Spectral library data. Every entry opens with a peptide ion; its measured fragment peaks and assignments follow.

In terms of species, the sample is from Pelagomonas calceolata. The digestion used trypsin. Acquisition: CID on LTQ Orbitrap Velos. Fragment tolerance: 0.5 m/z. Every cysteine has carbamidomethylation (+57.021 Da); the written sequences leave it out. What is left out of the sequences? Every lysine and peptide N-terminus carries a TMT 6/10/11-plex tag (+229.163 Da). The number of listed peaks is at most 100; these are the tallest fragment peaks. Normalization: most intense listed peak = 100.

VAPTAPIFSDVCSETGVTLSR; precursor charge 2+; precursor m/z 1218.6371
1993.94   3%
1992.96   3%
1962.09   7% (b17+ iso1)
1961.11   6% (b17+)
1942.07   8%
1941.07   8% (y18+ iso1)
1940.03   6% (y18+)
1840.99   8%
1839.98   11% (y17+ iso1)
1839.01   15% (y17+)
1770.91   15%
1769.94   37%
1768.98   90% (y16+ iso1)
1767.96   100% (y16+)
1751.95   3%
1751.02   5% (y16-H2O+ iso1)
1749.93   5% (y16-H2O+)
1705.87   7%
1704.94   8% (b14+ iso1)
1703.89   8% (b14+)
1685.82   3%
1670.98   7% (y15+)
1559.77   12%
1558.82   25% (y14+ iso1)
1557.85   32% (y14+)
1488.91   3% (b12+ iso1)
1487.93   4% (b12+)
1412.66   10%
1411.74   25% (y13+ iso1)
1410.74   24% (y13+)
1328.91   5% (b11+ iso1)
1327.85   10% (b11+)
1325.87   4%
1324.72   8% (y12+ iso1)
1323.76   13% (y12+)
1306.71   3% (y12-NH3+)
1230.82   4%
1229.69   11% (b10+ iso1)
1228.69   13% (b10+)
1191.60   6%
1190.58   10% (y11-H2O+)
1188.38   4%
1187.57   4%
1174.65   5%
1173.61   13%
1166.76   5%
1165.57   4%
1164.71   6%
1118.70   5%
1117.64   4%
1113.76   4% (b9+)
1110.58   12% (y10+ iso1)
1109.60   23% (y10+)
1092.63   4% (y10-NH3+)
1087.33   3%
1054.94   10% (y20++)
1046.08   3%
1027.63   4% (b8+ iso1)
1026.77   10% (b8+)
1019.56   11%
1018.82   3%
999.72   3%
950.65   7% (y9+ iso1)
949.65   17% (y9+)
931.67   4% (y9-H2O+)
929.98   3%
901.78   5%
900.76   3%
885.66   4%
884.62   3% (y16++)
880.64   7% (b7+ iso1)
879.66   11% (b7+)
862.49   6% (y8+)
857.51   3%
852.66   3%
851.69   7% (a7+)
766.48   5% (b6+)
734.46   8% (y7+ iso1)
733.50   22% (y7+)
671.56   4%
670.44   20% (b5+ iso1)
669.44   51% (b5+)
668.43   3%
651.42   8% (b5-H2O+)
642.40   8%
641.41   18% (a5+)
632.46   8% (y6+)
625.45   7%
599.43   9% (b4+ iso1)
598.45   27% (b4+)
597.40   7%
580.40   5% (b4-H2O+)
570.34   4%
560.28   4%
554.42   5%
476.31   6% (y4+)
401.37   8% (b2+ iso1)
400.25   53% (b2+)
399.46   4%
372.21   6%
Probability: 99%

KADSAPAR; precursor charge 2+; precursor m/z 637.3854
1120.64   4%
1119.69   7%
1118.77   5%
1117.73   14%
1116.73   19%
1115.68   12%
1101.65   1%
1100.64   3% (b7+ iso1)
1099.64   8% (b7+)
1098.70   3%
1082.67   2%
1081.69   2% (b7-H2O+)
1071.79   2%
1045.65   1%
1044.63   3%
933.68   1%
932.56   4% (b5+ iso1)
931.57   7% (b5+)
913.55   2% (b5-H2O+)
904.68   1%
903.56   2% (a5+)
861.84   2%
860.66   3% (b4+)
814.48   2%
775.52   5%
774.49   37% (b3+ iso1)
773.56   85% (b3+)
772.50   9%
771.48   1%
702.64   2%
701.53   2%
688.44   1% (y7+ iso1)
687.32   4% (y7+)
677.45   1%
676.49   3%
675.52   2%
658.47   3% (b2+)
611.60   2%
610.64   5%
609.48   1%
608.25   7%
607.43   20%
606.54   6%
605.78   2%
604.77   13%
604.12   3%
602.29   1%
600.50   3%
598.71   15%
598.10   4%
597.46   1%
592.44   3%
589.62   1%
588.54   5% (b1+ iso1)
587.36   10% (b1+)
586.20   2%
585.25   1%
583.91   2%
578.88   1%
577.64   4%
573.61   1%
572.14   6%
566.21   1%
559.36   33% (a1+)
552.66   3%
551.49   2%
550.56   12% (b7++)
549.70   4%
544.07   1%
541.48   4%
540.45   1%
536.73   3%
532.51   1%
527.20   2%
514.75   4%
506.26   2%
503.31   4%
502.27   23% (y5+ iso1)
501.28   100% (y5+)
499.97   1%
493.38   1%
484.36   3%
483.36   3% (y5-H2O+)
471.25   1%
466.90   3%
466.10   5%
457.23   2%
452.24   7%
430.89   7%
416.96   1%
414.24   4% (y4+)
387.40   11%
386.20   1%
344.21   1%
343.17   3% (y3+)
326.31   8%
283.14   3%
248.12   1%
246.18   1%
230.09   4%
Probability: 99%